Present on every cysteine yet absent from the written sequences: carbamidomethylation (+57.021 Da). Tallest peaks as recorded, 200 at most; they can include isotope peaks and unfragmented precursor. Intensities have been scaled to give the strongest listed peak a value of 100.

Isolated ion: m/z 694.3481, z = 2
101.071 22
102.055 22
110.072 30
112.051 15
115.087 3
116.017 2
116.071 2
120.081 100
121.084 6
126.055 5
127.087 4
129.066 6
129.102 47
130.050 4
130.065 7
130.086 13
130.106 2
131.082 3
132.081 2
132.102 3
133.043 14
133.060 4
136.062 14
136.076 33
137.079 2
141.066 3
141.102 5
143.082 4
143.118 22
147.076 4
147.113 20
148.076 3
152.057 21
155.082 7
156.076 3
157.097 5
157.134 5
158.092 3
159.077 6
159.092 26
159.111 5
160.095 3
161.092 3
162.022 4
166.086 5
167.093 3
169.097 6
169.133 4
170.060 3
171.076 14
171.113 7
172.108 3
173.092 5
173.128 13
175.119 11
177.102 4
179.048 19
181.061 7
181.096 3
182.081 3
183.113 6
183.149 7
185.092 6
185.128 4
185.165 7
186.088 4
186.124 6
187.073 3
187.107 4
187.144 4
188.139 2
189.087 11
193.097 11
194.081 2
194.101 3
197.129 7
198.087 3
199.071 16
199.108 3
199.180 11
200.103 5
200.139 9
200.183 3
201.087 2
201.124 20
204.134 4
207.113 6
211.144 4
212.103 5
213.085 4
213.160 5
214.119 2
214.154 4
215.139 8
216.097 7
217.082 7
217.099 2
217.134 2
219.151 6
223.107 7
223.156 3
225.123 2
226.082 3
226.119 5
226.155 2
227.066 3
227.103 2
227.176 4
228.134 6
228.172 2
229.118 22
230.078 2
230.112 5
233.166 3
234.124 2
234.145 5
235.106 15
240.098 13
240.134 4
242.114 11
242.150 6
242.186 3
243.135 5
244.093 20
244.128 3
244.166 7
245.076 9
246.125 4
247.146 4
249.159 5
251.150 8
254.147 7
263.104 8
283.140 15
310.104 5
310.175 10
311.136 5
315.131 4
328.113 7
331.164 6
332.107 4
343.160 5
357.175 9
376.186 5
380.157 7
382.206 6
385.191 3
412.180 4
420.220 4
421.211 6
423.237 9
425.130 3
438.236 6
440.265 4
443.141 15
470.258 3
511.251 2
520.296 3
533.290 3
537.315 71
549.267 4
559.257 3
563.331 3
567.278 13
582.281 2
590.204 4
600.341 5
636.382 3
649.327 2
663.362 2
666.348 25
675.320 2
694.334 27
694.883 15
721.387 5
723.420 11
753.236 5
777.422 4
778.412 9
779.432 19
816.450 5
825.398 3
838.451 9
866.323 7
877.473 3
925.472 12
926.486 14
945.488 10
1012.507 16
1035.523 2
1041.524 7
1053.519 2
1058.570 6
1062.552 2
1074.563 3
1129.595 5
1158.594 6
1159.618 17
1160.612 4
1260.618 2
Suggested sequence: LDFSSDSVPPAPR, 99%
Modified residues: none
Matched intensity: 19%
Protein: Reticulon-4 (Rtn4, Q99P72)
Position in protein: 77-89
Termini: one end was not made by the enzyme
Order not shown by the fragments: L1-D2, P10-P12
Peaks accounted for: 175.119: y1 | 440.265: y4 | 537.315: y5 | 636.382: y6 | 723.420: y7 | 838.451: y8 | 925.472: y9 | 1012.507: y10 | 229.118: b2 | 376.186: b3 | 158.092: y1-NH3 | 423.237: y4-NH3 | 520.296: y5-NH3 | 201.124: a2 | 120.081: imm(F) | 121.084: imm(F) 13C

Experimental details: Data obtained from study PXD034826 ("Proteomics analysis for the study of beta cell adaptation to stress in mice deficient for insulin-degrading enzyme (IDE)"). Biological source: Mus musculus. Sample conditions: strain: NOD; material: pancreatic islets. Digested with trypsin. MS used: timsTOF. Charge deconvolution was applied to those fragments whose charge was readable.